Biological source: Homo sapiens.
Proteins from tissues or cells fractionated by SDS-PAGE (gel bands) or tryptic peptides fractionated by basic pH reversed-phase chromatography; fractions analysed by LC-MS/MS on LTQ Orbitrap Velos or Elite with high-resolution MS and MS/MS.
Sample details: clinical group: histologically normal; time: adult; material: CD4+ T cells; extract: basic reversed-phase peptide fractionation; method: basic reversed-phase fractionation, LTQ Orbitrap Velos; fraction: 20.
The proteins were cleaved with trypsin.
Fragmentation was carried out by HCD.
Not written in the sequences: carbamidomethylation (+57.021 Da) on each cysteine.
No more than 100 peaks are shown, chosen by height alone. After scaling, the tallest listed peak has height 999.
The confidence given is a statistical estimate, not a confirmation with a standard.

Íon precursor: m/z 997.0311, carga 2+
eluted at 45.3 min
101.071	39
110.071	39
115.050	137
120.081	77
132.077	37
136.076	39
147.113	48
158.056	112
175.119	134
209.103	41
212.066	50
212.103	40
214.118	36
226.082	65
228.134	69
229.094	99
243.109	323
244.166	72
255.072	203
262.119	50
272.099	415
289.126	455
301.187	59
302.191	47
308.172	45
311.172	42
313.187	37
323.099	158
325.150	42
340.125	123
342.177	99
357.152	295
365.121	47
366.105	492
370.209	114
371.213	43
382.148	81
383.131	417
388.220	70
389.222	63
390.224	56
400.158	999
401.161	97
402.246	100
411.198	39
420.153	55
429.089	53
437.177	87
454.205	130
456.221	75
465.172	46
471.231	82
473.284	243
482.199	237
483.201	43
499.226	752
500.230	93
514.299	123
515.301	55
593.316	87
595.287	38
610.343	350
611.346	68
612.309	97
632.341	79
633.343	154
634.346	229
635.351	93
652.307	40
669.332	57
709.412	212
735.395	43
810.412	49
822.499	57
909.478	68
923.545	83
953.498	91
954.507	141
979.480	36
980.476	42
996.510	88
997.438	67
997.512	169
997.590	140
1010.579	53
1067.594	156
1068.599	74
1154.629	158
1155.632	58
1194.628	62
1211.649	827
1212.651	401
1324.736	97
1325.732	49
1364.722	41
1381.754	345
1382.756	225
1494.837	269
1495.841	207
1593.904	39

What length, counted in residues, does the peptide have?
A total of 19 residues.

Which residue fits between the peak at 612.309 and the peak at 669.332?
Subtraction gives 57.023, which matches the residue mass of glycine (G) (57.021).

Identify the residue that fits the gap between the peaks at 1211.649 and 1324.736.
The two peaks differ by 113.087; this matches leucine or isoleucine (L/I), residue mass 113.084.

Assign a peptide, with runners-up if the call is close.
[Carbamyl]-NNQVLGIGSGSTIVHAVQR [99%]

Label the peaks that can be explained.
101.071	imm(Q)
110.071	imm(H)
158.056	b1
175.119	y1
209.103	int. HA
228.134	int. QV
243.109	int. NQ
255.072	b2-17
272.099	b2
308.172	int. VHA
342.177	int. NQV
382.148	b3-18
383.131	b3-17
400.158	b3
401.161	b3+i
402.246	y3
471.231	a4
473.284	y4
482.199	b4-17
483.201	b4-17+i
499.226	b4
500.230	b4+i
593.316	y5-17
595.287	b5-17
610.343	y5
611.346	y5+i
612.309	b5
652.307	b6-17
669.332	b6
709.412	y6
822.499	y7
923.545	y8
1010.579	y9
1067.594	y10
1068.599	y10+i
1154.629	y11
1155.632	y11+i
1194.628	y12-17
1211.649	y12
1212.651	y12+i
1324.736	y13
1325.732	y13+i
1364.722	y14-17
1381.754	y14
1382.756	y14+i
1494.837	y15
1495.841	y15+i
1593.904	y16

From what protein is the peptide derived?
Ribose-5-phosphate isomerase (RPIA, P49247), residues 96 to 114.

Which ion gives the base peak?
At m/z 400.158: b3, corresponding to the first 3 residues (NNQ), charge 1+.

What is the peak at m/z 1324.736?
What appears at m/z 1324.736 is y13, namely the last 13 residues (IGSGSTIVHAVQR), charge 1+.